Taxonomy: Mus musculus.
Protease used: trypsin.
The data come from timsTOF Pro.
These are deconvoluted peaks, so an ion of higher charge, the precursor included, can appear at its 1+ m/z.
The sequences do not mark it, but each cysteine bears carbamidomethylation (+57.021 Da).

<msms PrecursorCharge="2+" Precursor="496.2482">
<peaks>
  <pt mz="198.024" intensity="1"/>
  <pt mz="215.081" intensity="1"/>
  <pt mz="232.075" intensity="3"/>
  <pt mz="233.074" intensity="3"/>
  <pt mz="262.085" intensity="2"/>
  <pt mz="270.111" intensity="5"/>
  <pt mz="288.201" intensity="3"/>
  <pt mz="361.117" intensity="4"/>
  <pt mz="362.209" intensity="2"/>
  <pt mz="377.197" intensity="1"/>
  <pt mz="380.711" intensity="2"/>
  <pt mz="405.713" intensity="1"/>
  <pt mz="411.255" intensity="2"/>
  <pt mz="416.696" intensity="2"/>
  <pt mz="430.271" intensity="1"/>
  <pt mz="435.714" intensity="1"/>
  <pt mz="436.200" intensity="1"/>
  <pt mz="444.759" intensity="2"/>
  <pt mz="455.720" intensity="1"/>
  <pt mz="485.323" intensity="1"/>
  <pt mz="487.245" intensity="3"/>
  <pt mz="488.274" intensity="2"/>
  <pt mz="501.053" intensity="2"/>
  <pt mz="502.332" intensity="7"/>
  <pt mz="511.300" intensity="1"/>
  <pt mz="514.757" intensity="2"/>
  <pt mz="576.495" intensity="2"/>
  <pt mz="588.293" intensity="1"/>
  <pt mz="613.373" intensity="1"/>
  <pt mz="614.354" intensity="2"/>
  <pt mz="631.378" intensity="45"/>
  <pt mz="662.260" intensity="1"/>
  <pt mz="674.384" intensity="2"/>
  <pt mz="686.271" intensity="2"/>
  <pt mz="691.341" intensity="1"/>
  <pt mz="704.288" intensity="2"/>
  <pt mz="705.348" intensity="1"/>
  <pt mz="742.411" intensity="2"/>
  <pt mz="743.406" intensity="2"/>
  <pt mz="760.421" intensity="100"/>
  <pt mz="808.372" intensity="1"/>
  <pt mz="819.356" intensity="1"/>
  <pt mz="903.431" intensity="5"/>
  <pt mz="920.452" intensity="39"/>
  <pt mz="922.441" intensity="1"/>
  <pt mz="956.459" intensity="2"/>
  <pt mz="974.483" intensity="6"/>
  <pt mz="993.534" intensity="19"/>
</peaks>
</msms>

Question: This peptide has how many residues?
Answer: 7 residues in total.

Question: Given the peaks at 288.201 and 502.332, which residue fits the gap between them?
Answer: A gap of 214.131 fits lysine (K) with hydroxyisobutyrylation, residue mass 214.132.

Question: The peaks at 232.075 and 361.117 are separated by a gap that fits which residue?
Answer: A difference of 129.042 is observed; it matches glutamate (E), residue mass 129.043.

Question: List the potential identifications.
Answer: ACEEK(hib)LR 90%

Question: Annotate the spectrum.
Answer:
232.075 → b2
288.201 → y2
361.117 → b3
380.711 → y5^2+
487.245 → p-H2O^2+
502.332 → y3
613.373 → y4-H2O
614.354 → y4-NH3
631.378 → y4
686.271 → b5-H2O
704.288 → b5
742.411 → y5-H2O
743.406 → y5-NH3
760.421 → y5
903.431 → y6-NH3
920.452 → y6